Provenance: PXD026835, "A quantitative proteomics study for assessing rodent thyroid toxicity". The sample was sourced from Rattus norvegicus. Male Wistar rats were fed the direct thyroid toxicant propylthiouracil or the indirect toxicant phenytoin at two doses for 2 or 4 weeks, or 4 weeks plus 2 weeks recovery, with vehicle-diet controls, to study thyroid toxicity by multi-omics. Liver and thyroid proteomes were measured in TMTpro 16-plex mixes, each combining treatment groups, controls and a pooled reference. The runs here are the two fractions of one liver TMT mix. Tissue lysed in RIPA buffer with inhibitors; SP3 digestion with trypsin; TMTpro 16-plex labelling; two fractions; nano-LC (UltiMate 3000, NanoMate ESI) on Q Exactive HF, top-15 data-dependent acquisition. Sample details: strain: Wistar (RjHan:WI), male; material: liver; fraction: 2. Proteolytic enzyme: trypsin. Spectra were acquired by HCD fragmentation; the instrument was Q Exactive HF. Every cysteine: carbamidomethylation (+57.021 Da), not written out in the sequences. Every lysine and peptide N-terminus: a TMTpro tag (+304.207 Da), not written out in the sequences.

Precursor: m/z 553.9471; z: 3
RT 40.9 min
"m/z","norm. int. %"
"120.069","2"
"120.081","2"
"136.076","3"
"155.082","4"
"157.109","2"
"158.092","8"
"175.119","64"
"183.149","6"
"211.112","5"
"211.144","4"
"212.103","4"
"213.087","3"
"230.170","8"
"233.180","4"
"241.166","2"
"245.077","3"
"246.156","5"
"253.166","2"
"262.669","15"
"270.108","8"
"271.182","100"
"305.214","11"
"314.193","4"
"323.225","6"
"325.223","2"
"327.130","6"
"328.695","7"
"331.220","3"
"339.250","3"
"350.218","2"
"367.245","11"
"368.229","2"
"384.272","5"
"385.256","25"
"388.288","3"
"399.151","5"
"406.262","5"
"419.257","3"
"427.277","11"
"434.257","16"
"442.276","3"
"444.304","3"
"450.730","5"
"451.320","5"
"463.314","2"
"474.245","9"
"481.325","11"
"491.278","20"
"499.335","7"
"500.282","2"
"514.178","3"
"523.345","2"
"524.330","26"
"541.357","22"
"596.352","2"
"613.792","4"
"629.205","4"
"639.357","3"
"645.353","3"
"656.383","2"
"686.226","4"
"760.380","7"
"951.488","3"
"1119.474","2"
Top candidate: EGPGDEDDPLRR - 0.99
Share of listed intensity explained: 75%
Backbone bonds with an ion: 9 of 11
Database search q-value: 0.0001
Neutral mass: 1658.819 Da
Order not fixed by the main ion series: P3-G4, E6-D7
Peak annotations: 155.082: internal GP; 157.109: y1-18; 158.092: y1-17; 175.119: y1; 183.149: internal PL-28; 211.144: internal PL; 212.103: internal GPG; 213.087: internal DP; 245.077: internal DE; 262.669: y4-17^2; 270.108: internal PGD; 271.182: y4^2; 305.214: cleaved tag; 314.193: y2-17; 327.130: internal GPGD; 328.695: y5^2; 331.220: y2; 367.245: internal PLR; 399.151: internal PGDE; 406.262: a1; 427.277: y3-17; 434.257: b1; 444.304: y3; 450.730: y7^2; 491.278: b2; 514.178: internal PGDED; 523.345: y4-18; 524.330: y4-17; 541.357: y4; 613.792: y11^2; 629.205: internal PGDEDD; 639.357: y5-17; 645.353: b4; 656.383: y5; 760.380: b5; 1119.474: b8